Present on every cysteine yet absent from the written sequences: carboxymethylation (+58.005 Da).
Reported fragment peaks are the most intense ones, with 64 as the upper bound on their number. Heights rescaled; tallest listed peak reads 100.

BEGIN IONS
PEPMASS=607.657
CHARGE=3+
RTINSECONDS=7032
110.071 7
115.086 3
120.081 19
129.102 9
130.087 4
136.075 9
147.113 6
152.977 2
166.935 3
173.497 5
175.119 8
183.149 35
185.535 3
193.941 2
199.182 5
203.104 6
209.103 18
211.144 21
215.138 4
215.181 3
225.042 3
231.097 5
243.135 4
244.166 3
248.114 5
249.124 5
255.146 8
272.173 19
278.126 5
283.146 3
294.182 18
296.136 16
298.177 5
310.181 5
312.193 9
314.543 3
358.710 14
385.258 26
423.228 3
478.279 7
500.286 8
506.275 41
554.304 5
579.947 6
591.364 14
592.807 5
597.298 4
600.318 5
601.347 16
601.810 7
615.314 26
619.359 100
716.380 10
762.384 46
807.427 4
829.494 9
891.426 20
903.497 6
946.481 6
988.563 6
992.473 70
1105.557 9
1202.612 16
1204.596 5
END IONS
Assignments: {"110.071": "imm. H", "120.081": "imm. F", "175.119": "y1", "183.149": "int(PI-CO)", "203.104": "int(TE-CO)", "209.103": "b2", "211.144": "int(PI)", "215.138": "int(IT)", "231.097": "int(TE)", "255.146": "y2-NH3", "272.173": "y2", "278.126": "b3-H2O", "294.182": "int(PIT-H2O)", "296.136": "b3", "298.177": "int(SPI)", "310.181": "b6 2+", "312.193": "int(PIT)", "358.710": "b7 2+", "385.258": "y3", "478.279": "a5", "500.286": "y4", "506.275": "b5", "591.364": "a6", "592.807": "y10-H2O 2+", "597.298": "y5-H2O", "601.347": "b6-H2O", "601.810": "y10 2+", "615.314": "y5", "619.359": "b6", "762.384": "y6", "829.494": "b8", "891.426": "y7", "992.473": "y8", "1105.557": "y9", "1202.612": "y10"}
Top hit: HASPILPITEFS[+27.9949]DIPR
Estimated probability: 90%
Runners-up: -
Molecular formula: C83H129N21O25
Matched intensity: 83%
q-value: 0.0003
Source protein: Lamina-associated polypeptide 2, isoforms beta/gamma (TMPO, P42167)
Taxon: Homo sapiens
Neutral mass: 1819.949 Da
Residues whose order the peaks leave open: H1-A2, P4-I5

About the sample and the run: Biological source: Homo sapiens. Conditions of this sample: material: immortalized podocytes, streptavidin pulldown; treatment: BioID bait Cdc42; genotype: wild type. enzyme=trypsin. MS instrument: Orbitrap Fusion.